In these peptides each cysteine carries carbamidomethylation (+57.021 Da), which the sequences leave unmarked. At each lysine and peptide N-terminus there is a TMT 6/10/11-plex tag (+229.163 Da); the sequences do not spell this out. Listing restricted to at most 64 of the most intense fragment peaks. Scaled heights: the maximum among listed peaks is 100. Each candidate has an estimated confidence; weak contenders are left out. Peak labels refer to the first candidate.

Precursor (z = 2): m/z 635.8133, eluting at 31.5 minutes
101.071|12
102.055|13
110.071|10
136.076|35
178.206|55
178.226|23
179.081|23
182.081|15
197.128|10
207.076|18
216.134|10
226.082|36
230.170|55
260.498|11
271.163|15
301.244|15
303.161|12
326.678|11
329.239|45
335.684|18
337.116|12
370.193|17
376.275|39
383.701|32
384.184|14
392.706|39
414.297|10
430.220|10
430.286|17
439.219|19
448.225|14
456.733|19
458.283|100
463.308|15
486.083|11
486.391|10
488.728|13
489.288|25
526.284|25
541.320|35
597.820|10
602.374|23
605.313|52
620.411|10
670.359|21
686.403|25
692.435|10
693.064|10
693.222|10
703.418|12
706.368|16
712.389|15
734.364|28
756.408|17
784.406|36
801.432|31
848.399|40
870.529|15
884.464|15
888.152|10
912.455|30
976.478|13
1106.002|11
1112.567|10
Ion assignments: 182.081: y1; 329.239: b1; 458.283: b2; 605.313: b3; 734.364: b4; 848.399: b5; 976.478: b6; 541.320: b3-CH4SO; 670.359: b4-CH4SO; 784.406: b5-CH4SO; 301.244: a1; 430.286: a2; 706.368: a4; 101.071: Imm-Q; 102.055: Imm-E; 136.076: Imm-Y; 230.170: intact tag
Candidate: VEM[+15.9949]ENQIY [almost certain, 99%]
Mods: oxidation on M3; Formula: C52[13C]4H88N11[15N]O19S; Monoisotopic mass: 1269.6114 Da; Precursor error: +0.5 ppm; Matched intensity: 39%; Bonds covered: 7 of 7; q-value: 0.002; Taxon: Mus musculus; Precursor neutral mass: 1269.612 Da

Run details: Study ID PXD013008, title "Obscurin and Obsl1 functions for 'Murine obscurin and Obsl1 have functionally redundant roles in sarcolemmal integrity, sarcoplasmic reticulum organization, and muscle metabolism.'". The specimen is from Mus musculus. Enzyme: trypsin. The spectra come from LTQ Orbitrap Elite, and fragmentation was by HCD.